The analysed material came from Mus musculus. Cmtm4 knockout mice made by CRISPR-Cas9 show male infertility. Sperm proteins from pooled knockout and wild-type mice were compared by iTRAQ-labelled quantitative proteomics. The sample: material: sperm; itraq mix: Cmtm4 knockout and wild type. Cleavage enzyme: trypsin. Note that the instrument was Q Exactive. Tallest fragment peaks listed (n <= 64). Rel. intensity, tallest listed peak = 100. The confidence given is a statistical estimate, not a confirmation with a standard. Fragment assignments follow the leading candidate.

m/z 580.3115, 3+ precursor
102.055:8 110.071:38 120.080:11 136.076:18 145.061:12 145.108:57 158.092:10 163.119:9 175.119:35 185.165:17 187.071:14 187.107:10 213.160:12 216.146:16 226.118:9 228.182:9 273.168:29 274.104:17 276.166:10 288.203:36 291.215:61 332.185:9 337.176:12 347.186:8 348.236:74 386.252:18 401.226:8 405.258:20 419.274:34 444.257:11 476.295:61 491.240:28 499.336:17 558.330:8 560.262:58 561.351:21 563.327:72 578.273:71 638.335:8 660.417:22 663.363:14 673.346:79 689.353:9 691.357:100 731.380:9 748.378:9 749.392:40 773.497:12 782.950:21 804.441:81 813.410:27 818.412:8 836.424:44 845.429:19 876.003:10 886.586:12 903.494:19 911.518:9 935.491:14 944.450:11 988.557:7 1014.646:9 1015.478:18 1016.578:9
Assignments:
291.215 → y1
348.236 → y2
419.274 → y3
476.295 → y4
563.327 → y5
749.392 → y7
836.424 → y8
935.491 → y9
491.240 → b3
578.273 → b4
691.357 → b5
804.441 → b6
731.380 → y7-H2O
818.412 → y8-H2O
560.262 → b4-H2O
673.346 → b5-H2O
663.363 → a5
145.061 → int(SG)
185.165 → int(IV-CO)
187.071 → int(GE)
187.107 → int(VS)
213.160 → int(IV)
274.104 → int(SGE)
102.055 → imm(E)
145.108 → tag ion
Top hit: (itraq4)-MSQSIIVSGESGAGK(itraq4)
Estimated probability: 0.99
PTMs: an iTRAQ 4-plex tag on the N-terminus and an iTRAQ 4-plex tag on K15
Theoretical neutral mass: 1737.9175 Da
Intensity explained: 63%
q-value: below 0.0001
Source protein: Unconventional myosin-VI (Myo6, Q64331)
Residues: 143-157
Observed mass: 1737.913 Da
Stretches of unproven order: M1-Q3, G9-E10